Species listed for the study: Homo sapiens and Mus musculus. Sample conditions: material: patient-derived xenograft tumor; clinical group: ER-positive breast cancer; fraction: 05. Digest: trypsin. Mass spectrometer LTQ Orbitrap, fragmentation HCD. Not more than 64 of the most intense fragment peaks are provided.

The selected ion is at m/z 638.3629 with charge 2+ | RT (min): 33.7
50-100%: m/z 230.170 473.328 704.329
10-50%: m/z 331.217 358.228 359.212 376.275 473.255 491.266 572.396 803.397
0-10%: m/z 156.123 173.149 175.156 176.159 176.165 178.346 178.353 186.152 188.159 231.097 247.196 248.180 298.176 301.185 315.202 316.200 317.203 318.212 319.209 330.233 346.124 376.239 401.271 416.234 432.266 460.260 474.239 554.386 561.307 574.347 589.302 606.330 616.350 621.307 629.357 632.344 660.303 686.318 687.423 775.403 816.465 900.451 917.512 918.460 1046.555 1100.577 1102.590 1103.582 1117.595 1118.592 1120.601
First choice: (+229.16)-ETEDVPK(+229.16) (almost certain)
Calculated monoisotopic mass: 1274.7124 Da | Precursor mass error: -0.9 ppm | Bonds covered: 6 of 6 | Protein match: mRNA cap guanine-N(7) methyltransferase (RNMT, O43148) | Location: 108-114 | Protein's organism: Homo sapiens | Order not shown by the fragments: none
Fragment matches: 376.275 y1, 473.328 y2, 572.396 y3, 687.423 y4, 816.465 y5, 917.512 y6, 359.212 b1, 460.260 b2, 589.302 b3, 704.329 b4, 803.397 b5, 900.451 b6, 554.386 y3-H2O, 686.318 b4-H2O, 331.217 a1, 432.266 a2, 561.307 a3, 775.403 a5, 629.357 precursor-H2O^2+, 231.097 int. TE, 346.124 int. TED, 230.170 intact tag